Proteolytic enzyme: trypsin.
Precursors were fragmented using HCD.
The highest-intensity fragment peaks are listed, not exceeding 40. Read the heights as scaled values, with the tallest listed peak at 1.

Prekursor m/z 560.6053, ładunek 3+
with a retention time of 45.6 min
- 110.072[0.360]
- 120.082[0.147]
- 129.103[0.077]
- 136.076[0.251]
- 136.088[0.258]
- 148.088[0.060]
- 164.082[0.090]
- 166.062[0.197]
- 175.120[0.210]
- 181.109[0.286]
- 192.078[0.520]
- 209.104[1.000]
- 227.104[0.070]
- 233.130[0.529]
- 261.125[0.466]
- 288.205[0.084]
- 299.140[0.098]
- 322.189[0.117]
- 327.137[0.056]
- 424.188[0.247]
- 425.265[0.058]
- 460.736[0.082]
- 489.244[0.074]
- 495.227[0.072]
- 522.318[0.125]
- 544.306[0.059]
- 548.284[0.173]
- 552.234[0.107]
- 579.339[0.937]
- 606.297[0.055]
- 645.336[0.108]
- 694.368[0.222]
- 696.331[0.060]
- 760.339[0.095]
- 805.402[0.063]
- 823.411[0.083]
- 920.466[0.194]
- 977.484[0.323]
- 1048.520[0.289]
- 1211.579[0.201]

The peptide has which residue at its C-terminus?
The residue is arginine (R).

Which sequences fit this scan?
  AHPYYAGPEDGPHLR	99%

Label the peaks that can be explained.
175.120 (y1), 288.205 (y2), 425.265 (y3), 522.318 (y4), 579.339 (y5), 694.368 (y6), 823.411 (y7), 920.466 (y8), 460.736 (y8++), 977.484 (y9), 489.244 (y9++), 1048.520 (y10), 1211.579 (y11), 606.297 (y11++), 209.104 (b2), 760.339 (b7), 805.402 (y7-H2O), 181.109 (a2), 227.104 (int PE), 233.130 (int PY-CO), 261.125 (int PY), 299.140 (int YY-CO), 327.137 (int YY), 424.188 (int PYY), 495.227 (int PYYA), 110.072 (imm H), 136.076 (imm Y)